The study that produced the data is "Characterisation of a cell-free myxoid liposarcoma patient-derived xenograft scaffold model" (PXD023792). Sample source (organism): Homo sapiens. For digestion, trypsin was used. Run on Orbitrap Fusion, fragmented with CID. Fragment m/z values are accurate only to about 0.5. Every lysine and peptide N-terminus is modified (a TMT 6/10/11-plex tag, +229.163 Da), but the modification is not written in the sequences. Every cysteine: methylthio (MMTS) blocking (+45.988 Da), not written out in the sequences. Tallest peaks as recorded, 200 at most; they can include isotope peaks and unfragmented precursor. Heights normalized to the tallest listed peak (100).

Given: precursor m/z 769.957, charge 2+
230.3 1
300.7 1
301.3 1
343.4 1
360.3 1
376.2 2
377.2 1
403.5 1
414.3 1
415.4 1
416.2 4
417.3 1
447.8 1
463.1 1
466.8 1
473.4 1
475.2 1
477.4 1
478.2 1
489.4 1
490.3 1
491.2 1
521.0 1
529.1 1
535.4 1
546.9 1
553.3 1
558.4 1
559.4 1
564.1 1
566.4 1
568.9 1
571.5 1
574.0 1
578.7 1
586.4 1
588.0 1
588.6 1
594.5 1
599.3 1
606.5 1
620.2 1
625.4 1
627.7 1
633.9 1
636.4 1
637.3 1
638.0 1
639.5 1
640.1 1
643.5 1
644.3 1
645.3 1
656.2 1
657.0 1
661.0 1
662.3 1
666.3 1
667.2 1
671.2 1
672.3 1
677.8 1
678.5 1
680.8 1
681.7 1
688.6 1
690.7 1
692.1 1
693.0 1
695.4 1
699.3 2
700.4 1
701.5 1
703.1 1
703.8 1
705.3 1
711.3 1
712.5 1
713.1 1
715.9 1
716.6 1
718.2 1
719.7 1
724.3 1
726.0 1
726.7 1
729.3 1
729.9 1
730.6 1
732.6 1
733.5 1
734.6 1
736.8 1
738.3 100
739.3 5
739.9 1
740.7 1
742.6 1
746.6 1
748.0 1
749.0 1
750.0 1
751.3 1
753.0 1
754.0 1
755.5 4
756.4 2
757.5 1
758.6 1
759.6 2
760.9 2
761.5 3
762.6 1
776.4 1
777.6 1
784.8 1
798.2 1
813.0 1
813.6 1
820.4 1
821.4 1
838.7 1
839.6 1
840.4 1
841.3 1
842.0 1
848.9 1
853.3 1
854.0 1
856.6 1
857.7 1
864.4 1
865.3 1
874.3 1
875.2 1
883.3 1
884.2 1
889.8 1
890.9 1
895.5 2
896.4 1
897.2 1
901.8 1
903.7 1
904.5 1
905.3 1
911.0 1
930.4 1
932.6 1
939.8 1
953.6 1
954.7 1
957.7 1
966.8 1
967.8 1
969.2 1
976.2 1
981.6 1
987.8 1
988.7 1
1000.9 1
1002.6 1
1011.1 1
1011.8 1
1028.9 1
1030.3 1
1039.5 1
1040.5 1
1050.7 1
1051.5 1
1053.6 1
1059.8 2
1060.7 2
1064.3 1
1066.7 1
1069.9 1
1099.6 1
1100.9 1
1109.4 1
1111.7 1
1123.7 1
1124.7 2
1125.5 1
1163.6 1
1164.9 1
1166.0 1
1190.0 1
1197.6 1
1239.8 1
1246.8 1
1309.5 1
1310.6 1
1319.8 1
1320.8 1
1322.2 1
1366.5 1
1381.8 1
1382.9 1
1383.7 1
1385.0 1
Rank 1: ADGLLGM(ox)FLK - very high
Molecular formula: C65[13C]8H121N13[15N]2O18S | Calculated mass: 1537.8944 Da | Bond coverage: 2 of 9 | Protein match: ER membrane protein complex subunit 1 (EMC1, Q8N766) | Stretches of unproven order: A1-D2, G3-L9
Assignments: y1 = 376.2, y1 M+1 = 377.2, b2 = 416.2, b2 M+1 = 417.3, b6-H2O = 738.3, b6-H2O M+1 = 739.3